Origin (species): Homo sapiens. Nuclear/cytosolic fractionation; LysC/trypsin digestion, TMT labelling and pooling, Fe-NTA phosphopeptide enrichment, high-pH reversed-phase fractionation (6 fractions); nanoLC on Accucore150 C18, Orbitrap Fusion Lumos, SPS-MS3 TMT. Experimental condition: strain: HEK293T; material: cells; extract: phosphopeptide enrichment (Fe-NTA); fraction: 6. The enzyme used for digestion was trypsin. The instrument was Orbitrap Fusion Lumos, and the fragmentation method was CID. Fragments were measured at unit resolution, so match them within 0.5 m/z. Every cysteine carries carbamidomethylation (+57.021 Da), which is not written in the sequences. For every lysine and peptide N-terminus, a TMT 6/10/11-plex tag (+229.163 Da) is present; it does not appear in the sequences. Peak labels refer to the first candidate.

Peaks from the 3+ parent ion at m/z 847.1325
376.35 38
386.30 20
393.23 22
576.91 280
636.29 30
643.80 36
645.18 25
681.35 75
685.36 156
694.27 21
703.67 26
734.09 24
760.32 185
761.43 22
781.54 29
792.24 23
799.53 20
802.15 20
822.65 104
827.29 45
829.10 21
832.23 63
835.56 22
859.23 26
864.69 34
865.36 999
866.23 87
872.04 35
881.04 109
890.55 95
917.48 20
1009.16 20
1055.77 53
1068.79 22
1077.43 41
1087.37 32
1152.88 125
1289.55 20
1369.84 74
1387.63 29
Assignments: 576.91 (y9++), 760.32 (y5), 685.36 (b10-H2O++), 1152.88 (y9), 881.04 (y15++), 890.55 (b14++), 681.35 (b4-H3PO4), 1055.77 (y8), 1077.43 (y18++), 376.35 (y1), 643.80 (b9++), 872.04 (y15-H2O++), 1387.63 (b10), 792.24 (b13-H3PO4++), 386.30 (b1)
Leading candidate: RPES[Phospho]PPSILTPPVVPTADK
Estimated confidence: good, 95%
Theoretical neutral mass: 2538.3864 Da
Precursor mass error: -4.2 ppm
Intensity explained: 42%
Bond coverage: 7 of 18
Protein: Protein AF-17 (MLLT6, P55198)
Protein positions: 255-273
Taxon: Homo sapiens